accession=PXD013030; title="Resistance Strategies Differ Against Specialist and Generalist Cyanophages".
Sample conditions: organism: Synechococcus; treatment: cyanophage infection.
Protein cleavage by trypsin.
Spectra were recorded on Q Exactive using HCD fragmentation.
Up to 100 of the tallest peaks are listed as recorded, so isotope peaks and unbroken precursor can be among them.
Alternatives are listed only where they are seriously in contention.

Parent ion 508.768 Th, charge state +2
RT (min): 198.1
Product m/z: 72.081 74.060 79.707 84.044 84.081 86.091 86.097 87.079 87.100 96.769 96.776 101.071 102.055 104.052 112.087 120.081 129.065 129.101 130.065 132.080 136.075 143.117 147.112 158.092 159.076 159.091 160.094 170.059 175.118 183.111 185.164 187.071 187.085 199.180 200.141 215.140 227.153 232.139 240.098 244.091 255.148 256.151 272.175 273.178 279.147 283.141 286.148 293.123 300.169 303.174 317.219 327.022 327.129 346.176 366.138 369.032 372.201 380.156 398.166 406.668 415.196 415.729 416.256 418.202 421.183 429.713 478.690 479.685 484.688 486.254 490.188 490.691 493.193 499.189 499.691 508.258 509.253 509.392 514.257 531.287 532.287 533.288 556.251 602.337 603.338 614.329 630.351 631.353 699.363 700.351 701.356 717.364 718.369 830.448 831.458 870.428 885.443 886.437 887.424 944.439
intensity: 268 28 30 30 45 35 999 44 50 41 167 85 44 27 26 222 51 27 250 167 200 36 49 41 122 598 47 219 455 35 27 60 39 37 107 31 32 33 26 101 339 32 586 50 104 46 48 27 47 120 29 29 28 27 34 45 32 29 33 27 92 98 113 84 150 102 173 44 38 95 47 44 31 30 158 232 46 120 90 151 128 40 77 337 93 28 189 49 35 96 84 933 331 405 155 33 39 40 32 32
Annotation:
84.044: imm. Q-NH3
86.097: imm. L/I
87.100: imm. L/I M+1
101.071: imm. Q
112.087: imm. R-NH3
158.092: y1-NH3
159.091: imm. W
160.094: imm. W M+1
175.118: y1
272.175: a2
273.178: a2 M+1
286.148: y2-NH3
300.169: b2
303.174: y2
415.196: b3
415.729: y6^2
416.256: y3
602.337: y4
603.338: y4 M+1
717.364: y5
718.369: y5 M+1
830.448: y6
831.458: y6 M+1
Rank 1: WLDWLQR
Certainty: 0.99
Alternative assignments: none found
Molecular formula: C49H69N13O11
Monoisotopic mass: 1015.5240 Da
Bonds covered: 6 of 6
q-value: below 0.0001